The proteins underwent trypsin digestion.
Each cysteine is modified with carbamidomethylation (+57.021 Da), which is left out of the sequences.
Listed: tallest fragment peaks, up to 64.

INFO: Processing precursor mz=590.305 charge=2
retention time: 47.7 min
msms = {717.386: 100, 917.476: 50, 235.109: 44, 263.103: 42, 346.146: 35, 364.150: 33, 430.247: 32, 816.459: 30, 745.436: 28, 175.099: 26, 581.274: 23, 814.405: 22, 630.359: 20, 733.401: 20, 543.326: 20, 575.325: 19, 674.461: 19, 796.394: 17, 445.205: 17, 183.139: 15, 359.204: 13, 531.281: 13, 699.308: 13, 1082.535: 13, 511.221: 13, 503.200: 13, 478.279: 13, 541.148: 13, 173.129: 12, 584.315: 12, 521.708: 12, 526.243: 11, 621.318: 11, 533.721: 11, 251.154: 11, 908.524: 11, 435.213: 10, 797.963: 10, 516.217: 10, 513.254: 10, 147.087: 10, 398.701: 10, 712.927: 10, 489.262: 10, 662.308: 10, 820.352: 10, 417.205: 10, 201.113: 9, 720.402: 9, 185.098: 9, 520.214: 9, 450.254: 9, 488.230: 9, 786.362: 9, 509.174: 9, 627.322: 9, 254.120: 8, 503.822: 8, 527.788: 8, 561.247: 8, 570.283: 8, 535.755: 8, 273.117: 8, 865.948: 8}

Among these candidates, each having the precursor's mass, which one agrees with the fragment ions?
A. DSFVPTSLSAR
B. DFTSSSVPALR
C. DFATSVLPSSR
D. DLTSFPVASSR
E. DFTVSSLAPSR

E, which is DFTVSSLAPSR. b and y ions matched: 0 for A, 3 for B, 1 for C, 1 for D and 7 for E.

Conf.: 99%
Fragment ions: a2 (235.109) | b2 (263.103) | y3 (359.204) | b3 (364.150) | b4-H2O (445.205) | y9-H2O++ (450.254) | y5 (543.326) | y6 (630.359) | y7 (717.386) | y8 (816.459)